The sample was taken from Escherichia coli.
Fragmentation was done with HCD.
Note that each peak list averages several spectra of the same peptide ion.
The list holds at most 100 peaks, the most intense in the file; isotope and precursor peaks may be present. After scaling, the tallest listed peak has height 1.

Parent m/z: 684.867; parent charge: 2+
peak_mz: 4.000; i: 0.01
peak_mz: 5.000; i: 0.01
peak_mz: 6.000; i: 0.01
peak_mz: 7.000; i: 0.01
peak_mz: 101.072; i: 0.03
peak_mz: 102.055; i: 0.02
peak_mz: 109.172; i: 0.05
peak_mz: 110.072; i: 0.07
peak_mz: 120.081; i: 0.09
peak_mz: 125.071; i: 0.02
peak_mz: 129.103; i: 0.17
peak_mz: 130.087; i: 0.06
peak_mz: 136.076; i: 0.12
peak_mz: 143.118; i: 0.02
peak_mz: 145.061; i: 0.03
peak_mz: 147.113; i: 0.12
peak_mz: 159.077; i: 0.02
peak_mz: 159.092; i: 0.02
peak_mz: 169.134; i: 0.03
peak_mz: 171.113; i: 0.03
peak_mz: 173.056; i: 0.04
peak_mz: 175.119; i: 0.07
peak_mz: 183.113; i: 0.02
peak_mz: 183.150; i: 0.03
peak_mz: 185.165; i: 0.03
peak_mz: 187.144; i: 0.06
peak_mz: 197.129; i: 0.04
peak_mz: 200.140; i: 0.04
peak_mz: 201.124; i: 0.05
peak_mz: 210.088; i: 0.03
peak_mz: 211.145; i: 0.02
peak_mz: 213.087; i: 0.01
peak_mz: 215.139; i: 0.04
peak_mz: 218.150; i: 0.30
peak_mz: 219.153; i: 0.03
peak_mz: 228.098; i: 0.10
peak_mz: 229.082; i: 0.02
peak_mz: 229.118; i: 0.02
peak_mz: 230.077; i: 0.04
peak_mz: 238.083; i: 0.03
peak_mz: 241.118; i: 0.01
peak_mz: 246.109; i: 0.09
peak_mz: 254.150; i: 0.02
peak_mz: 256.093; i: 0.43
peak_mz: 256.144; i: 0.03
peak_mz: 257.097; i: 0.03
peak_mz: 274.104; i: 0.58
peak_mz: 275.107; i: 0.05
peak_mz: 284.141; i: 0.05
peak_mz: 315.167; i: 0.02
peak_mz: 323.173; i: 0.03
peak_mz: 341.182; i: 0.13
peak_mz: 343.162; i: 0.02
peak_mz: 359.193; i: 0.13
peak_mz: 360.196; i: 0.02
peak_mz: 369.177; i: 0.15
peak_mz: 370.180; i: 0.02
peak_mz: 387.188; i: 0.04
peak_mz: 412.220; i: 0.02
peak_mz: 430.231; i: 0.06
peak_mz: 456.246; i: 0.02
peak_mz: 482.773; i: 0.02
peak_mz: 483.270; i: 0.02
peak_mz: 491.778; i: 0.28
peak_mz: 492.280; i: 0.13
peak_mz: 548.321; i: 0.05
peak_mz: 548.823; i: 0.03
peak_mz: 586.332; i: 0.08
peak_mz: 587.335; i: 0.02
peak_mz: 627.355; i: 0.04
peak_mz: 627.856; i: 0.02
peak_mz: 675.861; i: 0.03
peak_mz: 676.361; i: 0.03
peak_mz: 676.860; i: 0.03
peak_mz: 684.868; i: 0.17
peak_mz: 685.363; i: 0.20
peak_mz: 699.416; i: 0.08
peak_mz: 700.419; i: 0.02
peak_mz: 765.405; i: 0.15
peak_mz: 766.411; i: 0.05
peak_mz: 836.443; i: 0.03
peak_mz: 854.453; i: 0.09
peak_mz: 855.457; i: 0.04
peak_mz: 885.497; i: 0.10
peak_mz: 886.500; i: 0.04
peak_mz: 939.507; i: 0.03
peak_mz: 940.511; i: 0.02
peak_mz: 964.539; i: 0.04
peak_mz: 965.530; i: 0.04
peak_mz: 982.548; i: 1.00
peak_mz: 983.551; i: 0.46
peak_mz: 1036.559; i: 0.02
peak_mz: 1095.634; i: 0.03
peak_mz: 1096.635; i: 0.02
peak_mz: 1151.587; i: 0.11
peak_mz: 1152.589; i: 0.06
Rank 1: N(+0.98)GTLPWLRPDAK
Estimated confidence: firm, 99%
Formula: C62H97N17O18; Calculated monoisotopic mass: 1367.7197 Da; Intensity explained: 83%; Bond coverage: 11 of 11; Protein: S-adenosylmethionine synthase (metK, P0A817); Protein positions: 155-166
Ion assignments:
mz,ion
147.11,y1
218.15,y2
430.23,y4
586.33,y5
699.42,y6
885.50,y7
982.55,y8
491.78,y8^2+
1095.63,y9
548.32,y9^2+
627.36,y11^2+
173.06,b2
274.10,b3
387.19,b4
939.51,b8
1036.56,b9
1151.59,b10
129.10,y1-18
130.09,y1-17
200.14,y2-18
201.12,y2-17
315.17,y3-18
412.22,y4-18
964.54,y8-18
965.53,y8-17
482.77,y8-18^2+
256.09,b3-18
369.18,b4-18
145.06,a2
246.11,a3
359.19,a4
675.86,parent-18^2+
676.36,parent-17^2+
684.87,parent^2+
159.08,internal GT
183.15,internal LP-28
187.14,internal TL-28
197.13,internal TL-18
211.15,internal LP
213.09,internal PD
215.14,internal TL
256.14,internal PW-28
284.14,internal PW
765.41,internal PWLRPD
159.09,imm(W)
219.15,y2 13C
257.10,b3-18 13C
275.11,b3 13C
360.20,a4 13C
370.18,b4-18 13C
483.27,y8-18^2+ 13C
492.28,y8^2+ 13C
548.82,y9^2+ 13C
587.34,y5 13C
627.86,y11^2+ 13C
676.86,parent-17^2+ 13C
685.36,parent^2+ 13C
700.42,y6 13C
766.41,internal PWLRPD 13C
886.50,y7 13C
940.51,b8 13C
983.55,y8 13C
1096.64,y9 13C
1152.59,b10 13C